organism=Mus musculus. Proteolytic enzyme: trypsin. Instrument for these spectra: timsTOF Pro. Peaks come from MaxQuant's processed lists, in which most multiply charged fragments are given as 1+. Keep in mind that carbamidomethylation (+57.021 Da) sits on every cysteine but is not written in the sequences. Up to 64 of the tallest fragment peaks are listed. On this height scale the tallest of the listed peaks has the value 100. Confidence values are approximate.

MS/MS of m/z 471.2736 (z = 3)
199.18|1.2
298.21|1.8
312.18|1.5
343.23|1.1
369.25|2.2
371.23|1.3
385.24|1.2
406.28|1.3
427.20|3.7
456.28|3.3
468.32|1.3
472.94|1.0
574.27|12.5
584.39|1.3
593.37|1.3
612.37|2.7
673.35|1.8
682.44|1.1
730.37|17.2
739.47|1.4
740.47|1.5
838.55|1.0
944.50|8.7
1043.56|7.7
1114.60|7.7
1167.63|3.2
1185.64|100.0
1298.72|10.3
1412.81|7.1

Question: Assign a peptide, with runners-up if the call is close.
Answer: {"LIAAVK[hydroxyisobutyryl]GVFDHR": "fairly high, 90%"}

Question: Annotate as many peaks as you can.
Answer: 1185.64 y10, 730.37 y6, 574.27 y4, 1298.72 y11, 944.50 y7, 1043.56 y8, 1114.60 y9, 427.20 y3, 456.28 internal AAVK[hydroxyisobutyryl], 1167.63 y10-18, 369.25 b4, 673.35 y5, 298.21 b3, 312.18 y2, 739.47 b7, 468.32 b5, 371.23 internal VK[hydroxyisobutyryl]G, 199.18 a2, 682.44 b6, 838.55 b8

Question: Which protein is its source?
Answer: Sorting nexin-2 (Snx2, Q9CWK8), residues 399 to 410.

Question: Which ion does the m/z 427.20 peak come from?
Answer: The peak at m/z 427.20 belongs to y3, i.e. the last 3 residues (DHR), charge 1+.

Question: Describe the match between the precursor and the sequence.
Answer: m/z calculated: 471.2734. Resulting error: +0.5 ppm.